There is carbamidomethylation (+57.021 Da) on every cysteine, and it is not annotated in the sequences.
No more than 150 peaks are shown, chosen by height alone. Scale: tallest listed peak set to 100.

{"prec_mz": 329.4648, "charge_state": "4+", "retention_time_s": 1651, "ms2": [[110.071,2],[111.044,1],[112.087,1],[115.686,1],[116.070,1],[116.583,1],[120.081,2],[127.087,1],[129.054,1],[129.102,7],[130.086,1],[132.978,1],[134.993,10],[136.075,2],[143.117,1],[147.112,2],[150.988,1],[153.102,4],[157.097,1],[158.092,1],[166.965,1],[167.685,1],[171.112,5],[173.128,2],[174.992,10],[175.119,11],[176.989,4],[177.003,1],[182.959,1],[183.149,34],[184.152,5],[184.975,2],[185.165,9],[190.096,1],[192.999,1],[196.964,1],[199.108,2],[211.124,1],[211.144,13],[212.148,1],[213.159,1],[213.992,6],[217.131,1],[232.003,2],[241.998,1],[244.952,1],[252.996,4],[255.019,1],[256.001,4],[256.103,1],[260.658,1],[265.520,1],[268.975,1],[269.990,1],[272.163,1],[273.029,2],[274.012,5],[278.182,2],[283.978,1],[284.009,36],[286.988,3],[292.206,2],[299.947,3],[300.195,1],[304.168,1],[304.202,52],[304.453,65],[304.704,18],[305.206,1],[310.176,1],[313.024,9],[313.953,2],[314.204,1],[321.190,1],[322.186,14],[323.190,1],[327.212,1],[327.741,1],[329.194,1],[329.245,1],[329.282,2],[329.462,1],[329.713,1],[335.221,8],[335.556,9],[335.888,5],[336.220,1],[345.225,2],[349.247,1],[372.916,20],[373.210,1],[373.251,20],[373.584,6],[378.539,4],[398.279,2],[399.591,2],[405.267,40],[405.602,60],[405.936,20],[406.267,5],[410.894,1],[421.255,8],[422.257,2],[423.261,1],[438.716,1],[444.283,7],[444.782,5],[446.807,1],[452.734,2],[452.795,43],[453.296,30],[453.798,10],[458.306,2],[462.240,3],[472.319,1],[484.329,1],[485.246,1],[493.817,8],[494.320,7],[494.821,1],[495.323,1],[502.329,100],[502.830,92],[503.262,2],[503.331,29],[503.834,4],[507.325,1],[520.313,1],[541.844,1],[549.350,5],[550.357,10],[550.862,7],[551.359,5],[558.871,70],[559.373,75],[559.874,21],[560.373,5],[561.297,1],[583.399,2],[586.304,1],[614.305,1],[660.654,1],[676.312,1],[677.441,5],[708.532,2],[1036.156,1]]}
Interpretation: TPLVARKKVFR
Est. probability: 0.99
Mods: none | Monoisotopic mass: 1313.8296 Da | Bonds covered: 9 of 10 | Protein's organism: Homo sapiens | Observed mass: 1313.830 Da
Ions assigned: 112.087 [imm R-NH3], 120.081 [imm F], 158.092 [y1-NH3], 171.112 [a2], 175.119 [y1], 183.149 [int PL-CO], 184.152 [int PL-CO iso1], 185.165 [int LV-CO], 199.108 [b2], 211.144 [int PL], 212.148 [int PL iso1], 213.159 [int LV], 304.202 [y10 4+], 304.453 [y10 4+ iso1], 304.704 [y10 4+ iso2], 322.186 [y2], 323.190 [y2 iso1], 327.212 [int VAR], 329.462 [precursor 4+], 329.713 [precursor 4+ iso1], 335.221 [y8 3+], 335.556 [y8 3+ iso1], 335.888 [y8 3+ iso2], 336.220 [y8 3+ iso3], 372.916 [y9 3+], 373.251 [y9 3+ iso1], 373.584 [y9 3+ iso2], 405.267 [y10 3+], 405.602 [y10 3+ iso1], 405.936 [y10 3+ iso2], 406.267 [y10 3+ iso3], 421.255 [y3], 422.257 [y3 iso1], 444.283 [y7-NH3 2+], 444.782 [y7-NH3 2+ iso1], 452.795 [y7 2+], 453.296 [y7 2+ iso1], 453.798 [y7 2+ iso2], 493.817 [y8-NH3 2+], 494.320 [y8-NH3 2+ iso1], 494.821 [y8-NH3 2+ iso2], 495.323 [y8-NH3 2+ iso3], 502.329 [y8 2+], 502.830 [y8 2+ iso1], 503.331 [int KKVF], 549.350 [y4], 550.357 [y9-NH3 2+], 550.862 [y9-NH3 2+ iso1], 551.359 [y9-NH3 2+ iso2], 558.871 [y9 2+], 559.373 [y9 2+ iso1], 559.874 [y9 2+ iso2], 560.373 [y9 2+ iso3], 677.441 [y5]

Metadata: The material is from Homo sapiens. The sample was digested using trypsin. Precursor fragmentation: HCD.